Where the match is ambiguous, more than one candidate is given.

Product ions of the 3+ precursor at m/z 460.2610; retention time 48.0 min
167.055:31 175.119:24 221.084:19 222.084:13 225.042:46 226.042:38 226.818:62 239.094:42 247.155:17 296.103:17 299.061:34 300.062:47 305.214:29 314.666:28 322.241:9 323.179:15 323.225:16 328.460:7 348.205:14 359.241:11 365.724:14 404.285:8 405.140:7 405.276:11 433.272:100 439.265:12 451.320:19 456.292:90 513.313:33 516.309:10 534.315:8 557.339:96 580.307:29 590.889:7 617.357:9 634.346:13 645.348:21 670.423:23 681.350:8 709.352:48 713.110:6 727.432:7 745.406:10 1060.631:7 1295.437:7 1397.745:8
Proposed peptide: [+304.2071]-QM[+15.9949]EITPAIR (confidence 99%)
Calculated mass: 1377.7611 Da | Error: +0.1 ppm | Share of listed intensity explained: 45% | Bonds covered: 7 of 8 | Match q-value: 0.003 | Order not fixed by the main ion series: A7-I8
Fragment assignments: 175.119 [y(1)]; 359.241 [y(3)]; 456.292 [y(4)]; 557.339 [y(5)]; 670.423 [y(6)]; 433.272 [b(1)]; 580.307 [b(2)]; 709.352 [b(3)]; 439.265 [y(4)-NH3]; 516.309 [b(2)-CH4SO]; 645.348 [b(3)-CH4SO]; 405.276 [a(1)]; 681.350 [a(3)]; 305.214 [tag ion]

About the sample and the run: Digestion protease: trypsin. Run on Orbitrap Fusion Lumos.